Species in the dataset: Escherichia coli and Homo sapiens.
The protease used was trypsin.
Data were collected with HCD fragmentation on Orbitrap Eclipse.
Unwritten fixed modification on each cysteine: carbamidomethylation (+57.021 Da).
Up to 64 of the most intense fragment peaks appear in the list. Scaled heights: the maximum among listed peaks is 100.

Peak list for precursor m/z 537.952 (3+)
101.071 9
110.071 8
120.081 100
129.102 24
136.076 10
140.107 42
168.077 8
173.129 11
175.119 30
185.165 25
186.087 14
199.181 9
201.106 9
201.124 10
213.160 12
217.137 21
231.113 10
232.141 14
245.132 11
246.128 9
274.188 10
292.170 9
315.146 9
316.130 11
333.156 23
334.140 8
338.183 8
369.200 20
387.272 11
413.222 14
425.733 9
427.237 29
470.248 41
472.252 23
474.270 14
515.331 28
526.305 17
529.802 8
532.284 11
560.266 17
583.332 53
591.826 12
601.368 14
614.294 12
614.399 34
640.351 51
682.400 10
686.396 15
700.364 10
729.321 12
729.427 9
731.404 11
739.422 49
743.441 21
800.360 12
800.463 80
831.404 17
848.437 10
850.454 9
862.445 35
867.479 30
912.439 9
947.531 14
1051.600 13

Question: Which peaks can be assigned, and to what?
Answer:
y1 +R	175.119
y2 +G	232.141
y3 +H	369.200
y4 +T	470.248
y5 +L	583.332
y5++	292.170
y6 +V	682.400
y7 +G	739.422
y8 +Q	867.479
y9 +K(prop)	1051.600
y9++	526.305
y10++ +M	591.826
y11++ +P	640.351
y11+++	427.237
b2 +QG	186.087
b3 +F	333.156
y8-NH3	850.454
y8-NH3++	425.733
b2-H2O	168.077
b3-H2O	315.146
b3-NH3	316.130
b8-H2O	912.439
a1	101.071
internal VL-CO	185.165
internal VL	213.160
internal PMK(prop)	413.222
imm(H)	110.071
imm(F)	120.081

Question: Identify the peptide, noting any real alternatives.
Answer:
#1 QGFPMK(prop)QGVLTHGR	90%